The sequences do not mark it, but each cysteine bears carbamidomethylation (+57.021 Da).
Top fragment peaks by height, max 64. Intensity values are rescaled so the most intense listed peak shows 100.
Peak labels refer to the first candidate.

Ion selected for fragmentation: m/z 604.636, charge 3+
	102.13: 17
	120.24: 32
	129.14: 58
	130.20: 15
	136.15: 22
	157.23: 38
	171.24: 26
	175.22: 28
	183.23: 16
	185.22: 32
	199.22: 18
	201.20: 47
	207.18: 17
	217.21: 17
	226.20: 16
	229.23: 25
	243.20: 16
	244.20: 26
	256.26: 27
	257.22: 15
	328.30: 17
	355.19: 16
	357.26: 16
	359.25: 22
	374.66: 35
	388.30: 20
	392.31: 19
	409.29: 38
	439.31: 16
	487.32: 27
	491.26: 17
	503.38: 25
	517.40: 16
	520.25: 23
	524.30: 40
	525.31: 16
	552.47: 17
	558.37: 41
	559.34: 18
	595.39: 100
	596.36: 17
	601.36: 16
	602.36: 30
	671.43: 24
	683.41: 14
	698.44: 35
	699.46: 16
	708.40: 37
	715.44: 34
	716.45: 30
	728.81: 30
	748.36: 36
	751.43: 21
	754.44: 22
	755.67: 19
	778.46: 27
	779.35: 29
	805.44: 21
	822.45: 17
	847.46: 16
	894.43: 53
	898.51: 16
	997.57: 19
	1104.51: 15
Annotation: 175.22: y1, 409.29: y3, 524.30: y4, 595.39: y5, 708.40: y6, 779.35: y7, 894.43: y8, 229.23: b2, 357.26: b3, 601.36: b5, 748.36: b6, 374.66: b6^2, 847.46: b7, 517.40: b9^2, 1104.51: b10, 157.23: y1-18, 244.20: y2-18, 201.20: a2, 120.24: imm(F), 525.31: y4+i, 596.36: y5+i
ID: DIKPFM[Oxidation]VADALADFSR [99%]
Calculated mass: 1810.8924 Da
Explained intensity: 41%
Cleavages seen: 12 of 15
Neutral mass: 1810.886 Da
Order not shown by the fragments: D1-I2, P4-F5, F14-S15

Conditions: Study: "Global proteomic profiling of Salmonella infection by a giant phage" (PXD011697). Experimental condition: organism: Salmonella enterica serovar Typhimurium; material: cells; medium: M9CA medium with glucose. Peptides were produced with trypsin as the protease. MS/MS acquired on Orbitrap Fusion Lumos. The fragment scans are low resolution (about ±0.5 m/z).